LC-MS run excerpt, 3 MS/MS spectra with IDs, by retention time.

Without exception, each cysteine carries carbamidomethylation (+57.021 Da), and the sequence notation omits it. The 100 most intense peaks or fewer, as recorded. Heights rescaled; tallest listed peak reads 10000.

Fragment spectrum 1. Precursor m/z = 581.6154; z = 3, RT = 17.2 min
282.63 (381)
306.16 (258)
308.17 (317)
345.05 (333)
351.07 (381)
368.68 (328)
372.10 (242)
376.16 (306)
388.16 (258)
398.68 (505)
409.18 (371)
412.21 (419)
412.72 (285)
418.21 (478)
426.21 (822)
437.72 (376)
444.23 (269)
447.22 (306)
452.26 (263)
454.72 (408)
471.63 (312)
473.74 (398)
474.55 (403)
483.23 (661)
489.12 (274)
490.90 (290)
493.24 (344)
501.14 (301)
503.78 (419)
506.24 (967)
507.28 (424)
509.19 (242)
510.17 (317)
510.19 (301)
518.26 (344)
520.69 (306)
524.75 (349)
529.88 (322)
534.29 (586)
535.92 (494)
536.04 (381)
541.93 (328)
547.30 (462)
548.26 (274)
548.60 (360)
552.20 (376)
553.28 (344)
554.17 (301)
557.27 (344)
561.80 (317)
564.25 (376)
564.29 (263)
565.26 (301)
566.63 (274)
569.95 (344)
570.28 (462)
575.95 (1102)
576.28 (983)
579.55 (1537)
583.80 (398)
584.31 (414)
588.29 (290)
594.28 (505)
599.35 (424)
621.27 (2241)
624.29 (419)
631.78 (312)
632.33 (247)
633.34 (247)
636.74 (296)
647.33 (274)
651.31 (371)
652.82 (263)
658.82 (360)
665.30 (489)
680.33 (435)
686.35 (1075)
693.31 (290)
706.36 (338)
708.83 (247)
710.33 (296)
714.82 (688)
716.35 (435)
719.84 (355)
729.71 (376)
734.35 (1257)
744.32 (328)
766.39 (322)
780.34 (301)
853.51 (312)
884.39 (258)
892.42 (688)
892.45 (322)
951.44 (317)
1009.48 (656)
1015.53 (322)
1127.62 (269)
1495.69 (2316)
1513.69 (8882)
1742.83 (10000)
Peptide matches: {"TKPHCNIGTIGHVDHG": "99%"}
Modified residues: only the fixed ones | Calculated monoisotopic mass: 1741.8318 Da | Bond coverage: 9 of 15
Interpreted peaks: 1742.83 (p) | 1513.69 (y14) | 1495.69 (y14-H2O) | 621.27 (y6) | 734.35 (y7) | 575.95 (p-NH3+++) | 576.28 (p-NH3+++ isotope) | 426.21 (b7++) | 892.42 (y9) | 1009.48 (b9) | 418.21 (y8++) | 716.35 (y7-H2O) | 624.29 (b5) | 454.72 (b8++) | 282.63 (y5++) | 437.72 (y9-H2O++) | 564.25 (y5) | 409.18 (y4-H2O) | 658.82 (b12++) | 553.28 (b10-NH3++) | 631.78 (y12-NH3++) | 388.16 (internal CNI) | 708.83 (y13++) | 509.19 (internal PHCN)

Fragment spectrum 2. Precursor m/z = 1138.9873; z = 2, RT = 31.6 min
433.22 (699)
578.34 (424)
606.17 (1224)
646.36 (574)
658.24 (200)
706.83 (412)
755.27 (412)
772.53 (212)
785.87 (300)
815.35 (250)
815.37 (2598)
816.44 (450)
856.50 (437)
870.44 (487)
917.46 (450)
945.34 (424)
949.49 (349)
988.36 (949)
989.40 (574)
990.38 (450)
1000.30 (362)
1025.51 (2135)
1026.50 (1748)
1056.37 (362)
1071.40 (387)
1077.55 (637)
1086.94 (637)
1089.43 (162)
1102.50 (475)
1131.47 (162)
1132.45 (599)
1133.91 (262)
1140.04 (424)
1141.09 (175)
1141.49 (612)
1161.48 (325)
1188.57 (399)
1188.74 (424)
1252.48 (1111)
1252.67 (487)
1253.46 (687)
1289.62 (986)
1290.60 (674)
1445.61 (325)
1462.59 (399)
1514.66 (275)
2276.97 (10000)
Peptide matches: {"DTNCDPDGITYPIPGNDDAAR": "90%"}
Modified residues: only the fixed ones | Calculated monoisotopic mass: 2275.9652 Da | Bond coverage: 5 of 20
Interpreted peaks: 2276.97 (p) | 815.37 (y8) | 1025.51 (y10) | 606.17 (b5) | 1252.48 (b11) | 1289.62 (y12) | 988.36 (b9) | 1188.57 (y11) | 1462.59 (b13) | 1071.40 (b10-H2O) | 1445.61 (b13-NH3) | 1089.43 (b10)

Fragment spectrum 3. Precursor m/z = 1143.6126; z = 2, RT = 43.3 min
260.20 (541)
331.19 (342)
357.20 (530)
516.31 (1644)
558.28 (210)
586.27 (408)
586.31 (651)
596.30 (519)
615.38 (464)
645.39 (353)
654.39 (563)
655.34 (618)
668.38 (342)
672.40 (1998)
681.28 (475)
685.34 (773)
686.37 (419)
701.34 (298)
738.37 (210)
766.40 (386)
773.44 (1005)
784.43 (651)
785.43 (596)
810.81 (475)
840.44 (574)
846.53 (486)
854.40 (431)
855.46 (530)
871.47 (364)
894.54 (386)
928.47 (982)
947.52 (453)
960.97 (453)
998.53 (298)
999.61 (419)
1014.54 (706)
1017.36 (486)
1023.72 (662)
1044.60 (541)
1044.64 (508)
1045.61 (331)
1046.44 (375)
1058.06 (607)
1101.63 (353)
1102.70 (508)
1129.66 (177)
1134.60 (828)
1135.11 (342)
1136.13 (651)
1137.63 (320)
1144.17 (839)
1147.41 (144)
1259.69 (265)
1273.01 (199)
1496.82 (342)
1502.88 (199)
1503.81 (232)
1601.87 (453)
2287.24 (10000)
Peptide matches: {"TAGAVDAVVSGVGTGGTITGVGQALK": "90%"}
Modified residues: none | Calculated monoisotopic mass: 2285.2227 Da | Bond coverage: 12 of 25
Interpreted peaks: 672.40 (y7) | 516.31 (y5) | 773.44 (y8) | 928.47 (b11) | 1134.60 (p-H2O++) | 685.34 (b8) | 784.43 (b9) | 785.43 (b9 isotope) | 260.20 (y2) | 1044.60 (y11) | 615.38 (y6) | 1601.87 (y18) | 586.27 (b7) | 766.40 (b9-H2O) | 1101.63 (y12) | 1135.11 (p-H2O++ isotope) | 1045.61 (y11 isotope) | 1259.69 (y14) | 558.28 (a7)

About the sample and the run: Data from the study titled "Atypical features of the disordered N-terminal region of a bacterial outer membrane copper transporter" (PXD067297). The sample derives from Caulobacter vibrioides NA1000. Conditions of this sample: strain: NA1000; medium: PYE. Proteolytic enzyme: trypsin. The mass spectrometer was timsTOF Pro.